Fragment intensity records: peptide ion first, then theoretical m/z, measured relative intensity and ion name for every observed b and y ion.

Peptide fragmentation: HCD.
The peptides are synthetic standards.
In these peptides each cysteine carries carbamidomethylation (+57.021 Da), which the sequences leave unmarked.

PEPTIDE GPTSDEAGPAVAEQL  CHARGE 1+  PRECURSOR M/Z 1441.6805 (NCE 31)
BEGIN PEAKS
{982.448, 10000} b11;
{727.398, 8589} y7;
{883.379, 7358} b10;
{784.420, 7056} y8;
{658.268, 3572} b7;
{1182.527, 3230} b13;
{1053.485, 3162} b12;
{715.289, 2805} b8;
{460.240, 2449} y4;
{458.188, 2229} b5;
{587.231, 1741} b6;
{260.160, 1656} y2
END PEAKS

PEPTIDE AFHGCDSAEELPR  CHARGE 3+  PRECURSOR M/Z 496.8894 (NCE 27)
BEGIN PEAKS
{643.341, 10000} y5;
{514.298, 8774} y4;
{272.172, 6177} y2;
{385.256, 4524} y3;
{775.283, 4077} b7;
{846.320, 3364} b8;
{714.378, 2468} y6;
{388.145, 2306} b7 2+;
{175.119, 1917} y1;
{975.362, 1445} b9;
{688.251, 1367} b6;
{423.664, 708} b8 2+;
{1104.405, 651} b10;
{356.172, 536} b3;
{488.185, 464} b9 2+;
{573.224, 460} b5;
{344.629, 388} b6 2+;
{357.693, 364} y6 2+;
{136.589, 172} y2 2+
END PEAKS

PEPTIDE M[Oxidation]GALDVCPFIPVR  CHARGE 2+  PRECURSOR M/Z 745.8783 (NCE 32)
BEGIN PEAKS
{371.240, 10000} y3;
{276.101, 8774} b3;
{728.445, 8081} y6;
{888.476, 7876} y7;
{205.064, 7603} b2;
{1102.571, 6475} y9;
{987.544, 4719} y8;
{1215.655, 4521} y10;
{504.212, 1986} b5;
{175.119, 1279} y1;
{389.185, 858} b4;
{484.324, 845} y4;
{1286.693, 730} y11;
{603.281, 622} b6;
{1343.714, 613} y12;
{631.393, 455} y5;
{763.311, 355} b7;
{444.742, 285} y7 2+;
{274.187, 149} y2;
{1007.432, 143} b9;
{364.726, 111} y6 2+;
{1120.517, 105} b10
END PEAKS

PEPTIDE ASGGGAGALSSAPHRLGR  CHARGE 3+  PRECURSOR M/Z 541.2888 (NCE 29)
BEGIN PEAKS
{732.395, 10000} y16 2+;
{611.344, 7153} y12 2+;
{703.884, 2935} y15 2+;
{675.373, 2467} y14 2+;
{547.315, 2371} y10 2+;
{646.863, 1954} y13 2+;
{775.911, 1674} y17 2+;
{490.773, 1499} y9 2+;
{159.076, 1241} b2;
{582.833, 1240} y11 2+;
{447.257, 394} y8 2+;
{330.141, 366} b5;
{401.178, 221} b6;
{273.119, 192} b4;
{368.222, 144} y6 2+;
{724.374, 96} b17 2+;
{403.741, 94} y7 2+;
{458.199, 79} b7;
{175.119, 68} y1;
{216.098, 55} b3;
{735.437, 50} y6;
{642.321, 49} b9;
{345.224, 37} y3;
{729.353, 25} b10;
{232.140, 24} y2;
{319.696, 23} y5 2+
END PEAKS

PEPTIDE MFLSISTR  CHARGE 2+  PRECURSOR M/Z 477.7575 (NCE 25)
BEGIN PEAKS
{676.399, 10000} y6;
{563.315, 6450} y5;
{279.116, 5576} b2;
{823.467, 2487} y7;
{476.283, 1632} y4;
{363.199, 1082} y3;
{392.200, 1007} b3;
{338.703, 320} y6 2+;
{412.237, 295} y7 2+;
{479.232, 235} b4;
{175.119, 218} y1
END PEAKS

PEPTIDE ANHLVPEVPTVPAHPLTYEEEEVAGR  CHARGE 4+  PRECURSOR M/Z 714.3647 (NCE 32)
BEGIN PEAKS
{535.299, 10000} b5;
{849.410, 6812} y15 2+;
{436.230, 4680} b4;
{1392.664, 4641} y12;
{761.394, 4277} b7;
{997.995, 4248} y18 2+;
{860.462, 3010} b8;
{323.146, 2190} b3;
{381.201, 1997} b7 2+;
{665.665, 1957} y18 3+;
{898.944, 1694} y16 2+;
{789.374, 1604} y7;
{660.331, 1475} y6;
{1182.527, 1445} y10;
{531.289, 1417} y5;
{402.246, 1367} y4;
{765.365, 1320} y13 2+;
{303.178, 1203} y3;
{949.468, 1195} y17 2+;
{696.836, 1096} y12 2+;
{648.309, 1003} y11 2+;
{430.735, 890} b8 2+;
{1081.480, 888} y9;
{918.416, 873} y8;
{232.140, 609} y2;
{175.119, 522} y1;
{316.679, 505} b6 2+;
{1697.813, 400} y15;
{1295.611, 386} y11;
{1529.723, 338} y13;
{890.457, 247} y24 3+;
{488.265, 233} b14 3+;
{632.352, 228} b6;
{851.427, 202} b23 3+;
{780.420, 190} b15 2+;
{800.884, 172} y14 2+;
{1600.760, 136} y14;
{479.261, 111} b9 2+;
{1157.631, 108} b11;
{201.627, 87} y4 2+;
{558.310, 74} b16 3+;
{186.087, 40} b2
END PEAKS

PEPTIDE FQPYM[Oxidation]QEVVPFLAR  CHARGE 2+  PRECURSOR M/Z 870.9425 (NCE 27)
BEGIN PEAKS
{733.379, 10000} y12 2+;
{603.361, 2415} y5;
{1465.751, 1592} y12;
{276.134, 1180} b2;
{1058.599, 1005} y9;
{702.430, 937} y6;
{801.498, 821} y7;
{930.541, 706} y8;
{1205.635, 520} y10;
{684.853, 208} y11 2+;
{1368.698, 197} y11;
{246.156, 193} y2;
{1138.524, 154} b9;
{175.119, 145} y1;
{359.240, 102} y3;
{1039.455, 98} b8;
{683.286, 97} b5;
{797.408, 95} y13 2+;
{506.309, 71} y4;
{940.387, 59} b7;
{811.344, 53} b6;
{373.187, 47} b3
END PEAKS

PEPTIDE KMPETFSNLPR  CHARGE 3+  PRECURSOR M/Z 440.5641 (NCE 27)
BEGIN PEAKS
{586.331, 10000} y5;
{499.299, 5391} y4;
{272.172, 4573} y2;
{385.256, 2585} y3;
{733.399, 1354} y6;
{486.238, 1302} b4;
{175.119, 1248} y1;
{734.354, 1051} b6;
{530.775, 836} y9 2+;
{935.429, 659} b8;
{367.203, 599} y6 2+;
{260.143, 547} b2;
{293.669, 413} y5 2+;
{834.447, 339} y7;
{821.386, 318} b7;
{294.147, 166} b5 2+;
{367.681, 155} b6 2+
END PEAKS